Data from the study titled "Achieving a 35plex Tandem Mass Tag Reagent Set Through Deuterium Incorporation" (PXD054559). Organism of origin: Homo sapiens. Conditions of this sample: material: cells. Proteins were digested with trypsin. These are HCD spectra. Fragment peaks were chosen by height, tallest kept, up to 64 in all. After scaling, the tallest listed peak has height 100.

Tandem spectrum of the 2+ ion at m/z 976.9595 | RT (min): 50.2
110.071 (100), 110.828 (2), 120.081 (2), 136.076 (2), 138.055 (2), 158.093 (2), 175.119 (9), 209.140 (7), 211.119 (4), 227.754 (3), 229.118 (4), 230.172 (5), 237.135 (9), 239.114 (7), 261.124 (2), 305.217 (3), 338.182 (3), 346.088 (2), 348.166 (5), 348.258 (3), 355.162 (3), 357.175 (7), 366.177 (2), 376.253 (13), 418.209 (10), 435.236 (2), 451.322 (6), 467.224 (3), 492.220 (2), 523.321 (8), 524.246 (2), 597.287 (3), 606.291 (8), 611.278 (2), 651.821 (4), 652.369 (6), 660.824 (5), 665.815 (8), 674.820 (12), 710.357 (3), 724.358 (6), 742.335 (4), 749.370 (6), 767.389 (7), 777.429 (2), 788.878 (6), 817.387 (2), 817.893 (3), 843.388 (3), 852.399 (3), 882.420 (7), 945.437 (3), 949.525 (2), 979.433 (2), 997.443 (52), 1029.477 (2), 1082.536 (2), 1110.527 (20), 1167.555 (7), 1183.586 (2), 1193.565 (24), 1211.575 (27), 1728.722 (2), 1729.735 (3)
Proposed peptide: [TMTpro]-AFEDDDITHVEGSVD
Certainty: 99%
Precursor error: +3.7 ppm
Explained intensity: 76%
Bonds covered: 12 of 14
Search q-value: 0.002
Protein match: Obg-like ATPase 1 (OLA1, Q9NTK5)
Location: 126-140
Species: Homo sapiens
Neutral mass: 1951.904 Da
Peaks accounted for: 110.071 Imm-H, 120.081 Imm-F, 209.140 int HV-CO, 211.119 int TH-CO, 229.118 int DI, 237.135 int HV, 239.114 int TH, 305.217 tag ion, 338.182 int THV, 346.088 int DDD, 348.166 int HVE-H2O, 348.258 a1, 366.177 int HVE, 376.253 b1, 467.224 int DITH, 523.321 b2, 652.369 b3, 665.815 b9-H2O^2, 674.820 b9^2, 724.358 b10^2, 742.335 y7, 767.389 b4, 788.878 b11^2, 817.387 b12^2, 817.893 b12^2 M+1, 843.388 y8, 882.420 b5, 979.433 b6-H2O, 997.443 b6, 1082.536 a7, 1110.527 b7, 1183.586 a8, 1193.565 b8-H2O, 1211.575 b8